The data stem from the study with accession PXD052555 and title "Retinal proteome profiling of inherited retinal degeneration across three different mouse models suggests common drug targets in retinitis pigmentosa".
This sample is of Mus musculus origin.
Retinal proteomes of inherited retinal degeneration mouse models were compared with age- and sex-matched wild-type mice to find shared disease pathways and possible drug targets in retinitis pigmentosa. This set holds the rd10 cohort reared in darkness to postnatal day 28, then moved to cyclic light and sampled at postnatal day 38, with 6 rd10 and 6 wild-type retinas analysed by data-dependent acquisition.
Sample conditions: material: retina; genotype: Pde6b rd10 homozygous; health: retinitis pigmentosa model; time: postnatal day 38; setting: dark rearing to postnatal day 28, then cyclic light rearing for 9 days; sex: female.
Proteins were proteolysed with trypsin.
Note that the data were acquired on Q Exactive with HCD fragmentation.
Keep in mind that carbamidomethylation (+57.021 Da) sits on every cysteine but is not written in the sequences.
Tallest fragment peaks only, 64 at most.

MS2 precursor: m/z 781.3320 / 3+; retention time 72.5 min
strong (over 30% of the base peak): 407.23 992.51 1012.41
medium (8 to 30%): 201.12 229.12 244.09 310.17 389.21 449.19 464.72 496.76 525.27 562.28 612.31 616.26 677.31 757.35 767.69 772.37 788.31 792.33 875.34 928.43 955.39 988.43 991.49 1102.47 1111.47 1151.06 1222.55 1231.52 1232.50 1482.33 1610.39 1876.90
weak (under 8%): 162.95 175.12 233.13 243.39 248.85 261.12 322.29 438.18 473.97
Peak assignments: 1012.41: y9, 1231.52: b10, 616.26: b10++, 875.34: b7, 988.43: b8, 792.33: y7, 677.31: y6, 449.19: y4, 1111.47: y10, 788.31: b6, 562.28: y5, 955.39: y8, 1102.47: b9, 438.18: b7++, 175.12: y1
Top candidate: REDEEESLNEVGYDDIGGCR
Assignment confidence: 0.99
Mods: only the fixed ones; Formula: C93H144N28O41S; Calculated monoisotopic mass: 2340.9764 Da; Precursor error: -1.0 ppm; Intensity explained: 39%; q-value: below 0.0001; Protein match: Transitional endoplasmic reticulum ATPase (Vcp, Q01853); Protein's organism: Mus musculus; Measured neutral mass: 2340.974 Da; Stretches of unproven order: R1-E6, G17-C19